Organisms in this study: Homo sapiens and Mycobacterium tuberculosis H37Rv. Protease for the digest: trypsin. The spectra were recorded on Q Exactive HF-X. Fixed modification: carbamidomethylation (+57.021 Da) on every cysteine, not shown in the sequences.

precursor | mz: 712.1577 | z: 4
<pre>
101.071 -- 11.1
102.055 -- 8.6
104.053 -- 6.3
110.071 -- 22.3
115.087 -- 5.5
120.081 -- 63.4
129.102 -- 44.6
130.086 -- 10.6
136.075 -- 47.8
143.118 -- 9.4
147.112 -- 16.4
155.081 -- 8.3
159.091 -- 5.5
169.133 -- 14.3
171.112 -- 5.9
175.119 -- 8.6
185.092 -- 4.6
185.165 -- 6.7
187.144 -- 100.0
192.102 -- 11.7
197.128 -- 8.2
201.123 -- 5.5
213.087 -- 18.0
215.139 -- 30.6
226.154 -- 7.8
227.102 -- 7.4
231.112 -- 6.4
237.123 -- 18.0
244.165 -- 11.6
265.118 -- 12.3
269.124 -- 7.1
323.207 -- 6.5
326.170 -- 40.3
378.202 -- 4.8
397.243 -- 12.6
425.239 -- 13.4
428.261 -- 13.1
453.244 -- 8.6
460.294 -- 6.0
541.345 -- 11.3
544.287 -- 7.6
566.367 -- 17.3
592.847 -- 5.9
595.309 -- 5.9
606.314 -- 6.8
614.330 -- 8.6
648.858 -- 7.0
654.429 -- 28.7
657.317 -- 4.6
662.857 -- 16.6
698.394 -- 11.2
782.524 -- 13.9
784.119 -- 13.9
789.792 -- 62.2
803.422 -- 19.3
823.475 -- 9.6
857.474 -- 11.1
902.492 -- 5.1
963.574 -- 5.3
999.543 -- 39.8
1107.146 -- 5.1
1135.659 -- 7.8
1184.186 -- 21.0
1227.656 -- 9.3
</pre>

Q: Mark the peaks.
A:
* 175.119 = y1
* 428.261 = y4
* 541.345 = y5
* 654.429 = y6
* 782.524 = y7
* 460.294 = y8^2+
* 963.574 = y16^2+
* 1107.146 = y19^2+
* 1135.659 = y20^2+
* 1184.186 = y21^2+
* 789.792 = y21^3+
* 823.475 = y22^3+
* 215.139 = b2
* 378.202 = b3
* 197.128 = b2-H2O
* 187.144 = a2
* 155.081 = PG internal
* 201.123 = TV internal
* 237.123 = YT-CO internal
* 265.118 = YT internal
* 110.071 = imm H
* 120.081 = imm F
* 136.075 = imm Y

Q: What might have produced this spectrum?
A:
1. TIYTPGSTVLYRIFTVNHKLLPVGR, 99%

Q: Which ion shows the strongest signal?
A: The peak at m/z 187.144 belongs to a2, i.e. the first 2 residues (TI), charge 1+, minus CO.

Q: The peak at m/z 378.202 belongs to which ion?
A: m/z 378.202 corresponds to b3, i.e. the first 3 residues (TIY), charge 1+.